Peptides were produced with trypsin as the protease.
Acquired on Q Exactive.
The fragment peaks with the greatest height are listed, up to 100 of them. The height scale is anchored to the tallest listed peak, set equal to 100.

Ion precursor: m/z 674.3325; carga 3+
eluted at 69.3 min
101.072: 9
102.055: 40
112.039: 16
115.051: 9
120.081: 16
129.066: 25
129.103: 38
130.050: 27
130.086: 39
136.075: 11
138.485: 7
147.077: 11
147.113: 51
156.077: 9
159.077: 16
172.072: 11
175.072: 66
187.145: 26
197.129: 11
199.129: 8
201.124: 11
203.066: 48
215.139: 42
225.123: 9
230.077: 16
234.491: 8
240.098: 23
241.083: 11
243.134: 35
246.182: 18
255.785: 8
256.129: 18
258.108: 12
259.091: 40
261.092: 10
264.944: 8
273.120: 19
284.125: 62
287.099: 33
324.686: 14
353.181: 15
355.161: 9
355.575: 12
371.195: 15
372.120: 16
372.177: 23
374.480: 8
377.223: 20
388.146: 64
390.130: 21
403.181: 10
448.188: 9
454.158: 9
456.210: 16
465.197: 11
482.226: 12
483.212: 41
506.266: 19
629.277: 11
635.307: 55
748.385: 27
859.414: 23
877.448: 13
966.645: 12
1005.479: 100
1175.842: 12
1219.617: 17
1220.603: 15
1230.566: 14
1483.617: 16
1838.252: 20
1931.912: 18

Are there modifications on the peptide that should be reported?
No modifications to list.

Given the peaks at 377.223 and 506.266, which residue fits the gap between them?
Observed difference: 129.043. Matching residue: glutamate (E). Residue mass: 129.043.

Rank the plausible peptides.
DSVTGNDLTIEQIEEMVK [very high, 99%]

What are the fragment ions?
| m/z | ion |
|---|---|
| 101.072 | imm. Q |
| 102.055 | imm. E |
| 129.103 | y1-H2O |
| 130.086 | y1-NH3 |
| 147.113 | y1 |
| 175.072 | a2 |
| 203.066 | b2 |
| 246.182 | y2 |
| 273.120 | int. TGN |
| 284.125 | b3-H2O |
| 287.099 | int. GND |
| 353.181 | int. IEQ-H2O |
| 371.195 | int. IEQ |
| 372.120 | int. EEM-H2O |
| 372.177 | int. IEE |
| 377.223 | y3 |
| 388.146 | int. TGND |
| 390.130 | int. EEM |
| 403.181 | b4 |
| 506.266 | y4 |
| 635.307 | y5 |
| 748.385 | y6 |
| 859.414 | y7-NH3 |
| 1005.479 | y8 |
| 1219.617 | y10 |

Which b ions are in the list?
b2 and b4.

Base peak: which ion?
Identity of m/z 1005.479: y8 - the last 8 residues (EQIEEMVK), charge 1+.